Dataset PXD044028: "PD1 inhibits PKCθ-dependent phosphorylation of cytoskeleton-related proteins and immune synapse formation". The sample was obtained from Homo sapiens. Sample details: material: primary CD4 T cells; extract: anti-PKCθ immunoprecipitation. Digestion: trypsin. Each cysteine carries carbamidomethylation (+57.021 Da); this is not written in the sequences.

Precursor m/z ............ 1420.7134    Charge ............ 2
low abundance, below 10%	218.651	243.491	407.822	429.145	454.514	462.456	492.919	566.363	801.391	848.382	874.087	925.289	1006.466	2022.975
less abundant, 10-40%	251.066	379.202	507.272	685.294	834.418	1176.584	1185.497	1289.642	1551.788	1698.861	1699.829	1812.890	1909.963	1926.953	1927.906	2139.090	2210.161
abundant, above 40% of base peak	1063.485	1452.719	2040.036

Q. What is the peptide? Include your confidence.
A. MSNQGIAVLNNFVYLIGGDNNVQGFR
Estimated confidence: 0.99
Also possible: none close

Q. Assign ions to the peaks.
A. y3 379.202 | y4 507.272 | b7-17 685.294 | b8 801.391 | y7 834.418 | y9 1006.466 | y10 1063.485 | y11 1176.584 | b12 1289.642 | y13 1452.719 | b14 1551.788 | y15 1698.861 | y16 1812.890 | y17 1926.953 | y18-17 2022.975 | y18 2040.036 | y19 2139.090 | y20 2210.161